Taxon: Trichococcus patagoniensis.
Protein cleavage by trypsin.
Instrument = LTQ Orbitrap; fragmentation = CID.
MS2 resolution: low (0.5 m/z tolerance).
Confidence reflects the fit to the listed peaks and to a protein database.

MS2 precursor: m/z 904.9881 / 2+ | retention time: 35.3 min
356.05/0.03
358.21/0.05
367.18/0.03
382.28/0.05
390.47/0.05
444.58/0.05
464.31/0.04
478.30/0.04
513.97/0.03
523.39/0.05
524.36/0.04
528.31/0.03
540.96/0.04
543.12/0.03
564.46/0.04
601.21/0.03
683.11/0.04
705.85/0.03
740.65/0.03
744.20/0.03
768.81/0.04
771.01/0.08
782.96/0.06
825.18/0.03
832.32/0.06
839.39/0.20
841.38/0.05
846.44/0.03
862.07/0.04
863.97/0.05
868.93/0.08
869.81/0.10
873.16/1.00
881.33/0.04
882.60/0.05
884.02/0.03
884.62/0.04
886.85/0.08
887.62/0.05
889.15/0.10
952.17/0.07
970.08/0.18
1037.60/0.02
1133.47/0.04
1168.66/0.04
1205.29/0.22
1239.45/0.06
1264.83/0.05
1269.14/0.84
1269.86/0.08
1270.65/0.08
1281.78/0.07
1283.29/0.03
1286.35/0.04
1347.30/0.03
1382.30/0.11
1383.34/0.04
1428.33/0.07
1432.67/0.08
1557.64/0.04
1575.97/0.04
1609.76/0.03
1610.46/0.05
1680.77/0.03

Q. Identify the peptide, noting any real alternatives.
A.
1. KALNLPSDESLIM[Oxidation]FSK: 90%

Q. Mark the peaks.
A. 543.12 -> y9^2 | 839.39 -> b8 | 952.17 -> y8-H2O | 970.08 -> y8 | 1269.14 -> y11 | 1382.30 -> y12 | 1383.34 -> y12 M+1 | 1428.33 -> b13

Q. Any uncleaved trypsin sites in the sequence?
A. Yes, 1; the enzyme did not cut after K1.

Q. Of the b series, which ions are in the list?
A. b8 and b13.